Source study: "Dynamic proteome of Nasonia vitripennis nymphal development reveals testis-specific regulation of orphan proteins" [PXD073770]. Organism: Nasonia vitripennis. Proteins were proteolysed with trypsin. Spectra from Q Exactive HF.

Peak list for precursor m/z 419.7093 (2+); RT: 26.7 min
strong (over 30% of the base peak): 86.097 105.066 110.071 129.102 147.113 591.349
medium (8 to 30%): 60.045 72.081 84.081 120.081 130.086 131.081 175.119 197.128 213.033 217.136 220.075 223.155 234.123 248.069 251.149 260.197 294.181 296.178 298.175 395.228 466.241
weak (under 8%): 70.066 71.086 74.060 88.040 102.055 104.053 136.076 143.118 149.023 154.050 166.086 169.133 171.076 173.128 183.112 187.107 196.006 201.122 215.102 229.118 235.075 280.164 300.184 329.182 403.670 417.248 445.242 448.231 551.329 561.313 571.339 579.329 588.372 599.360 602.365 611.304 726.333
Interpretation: SC(cam)PVTFK
ID confidence: 0.95
Close rivals: nothing close
Modifications: carbamidomethylation on C2
Monoisotopic mass: 837.4055 Da
Precursor mass error: -1.7 ppm
Explained intensity: 38%
Cleavages seen: 4 of 6
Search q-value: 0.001
Protein's organism: Nasonia vitripennis
Precursor neutral mass: 837.404 Da
Residues whose order the peaks leave open: S1-C2, P3-V4
Ions assigned: y1 147.113 | y1-18 129.102 | y5 591.349 | y1-17 130.086 | b2 248.069 | y3 395.228 | imm(K-17) 84.081 | y2 294.181 | a2 220.075 | imm(F) 120.081 | a1 60.045 | internal-PVT 298.175 | imm(V) 72.081 | y5^2 296.178 | imm(P) 70.066 | internal-PVTF 445.242 | internal-PVT-18 280.164 | imm(T) 74.060